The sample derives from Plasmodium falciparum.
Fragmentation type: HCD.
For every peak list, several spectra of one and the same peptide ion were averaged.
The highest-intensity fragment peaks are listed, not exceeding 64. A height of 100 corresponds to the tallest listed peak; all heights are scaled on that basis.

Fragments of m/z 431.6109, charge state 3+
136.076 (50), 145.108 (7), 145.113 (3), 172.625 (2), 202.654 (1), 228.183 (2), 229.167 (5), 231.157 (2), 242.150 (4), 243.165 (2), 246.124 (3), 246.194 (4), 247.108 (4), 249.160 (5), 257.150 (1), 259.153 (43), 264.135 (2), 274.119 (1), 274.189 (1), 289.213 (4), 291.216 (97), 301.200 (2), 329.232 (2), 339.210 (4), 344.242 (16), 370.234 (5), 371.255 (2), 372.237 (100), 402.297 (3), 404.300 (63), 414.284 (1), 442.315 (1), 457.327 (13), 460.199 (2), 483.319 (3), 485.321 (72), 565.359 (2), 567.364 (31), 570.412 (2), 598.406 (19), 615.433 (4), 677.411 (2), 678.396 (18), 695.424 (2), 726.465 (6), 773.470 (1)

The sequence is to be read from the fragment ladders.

The precursor is at m/z 431.6109, its charge is 3+, and its neutral mass is 1291.811 Da.

y ladder as read from the C-terminus, with water plus a proton (19.018) as the base:
y1 291.216: +272.198 = K(+144.10)
y2 404.300: +113.084 = L/I
y3 567.364: +163.064 = Y
y4 695.424: +128.060 = Q
Gap from the last y ion to MH+: 597.39 = a gap, left open

Take a proton (1.007) as the start and read the b series from the N-terminus:
b1 259.153: +258.146 = N with the terminal +144.10
b2 372.237: +113.084 = L/I
b3 485.321: +113.084 = L/I
b4 598.406: +113.085 = L/I
b5 726.465: +128.059 = Q
Interval from the last b ion to the full peptide (MH+ less H2O): 548.34 = a gap, left open

(+144.10)-NIILQYLK(+144.10) is the matched peptide, and its calculated mass is 1291.811 Da. The ladders do not distinguish L from I.

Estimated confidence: secure, 99%
Identified fragments: y1 +K(+144.10) = 291.22 | y2 +L = 404.30 | y2^2 = 202.65 | y3 +Y = 567.36 | y4 +Q = 695.42 | b1 +(+144.10)-N = 259.15 | b2 +I = 372.24 | b3 +I = 485.32 | b4 +L = 598.41 | b5 +Q = 726.47 | y1-NH3 = 274.19 | y4-H2O = 677.41 | y4-NH3 = 678.40 | a1 = 231.16 | a2 = 344.24 | a3 = 457.33 | a4 = 570.41 | internal-LQ = 242.15 | imm(Y) = 136.08 | intact tag = 145.11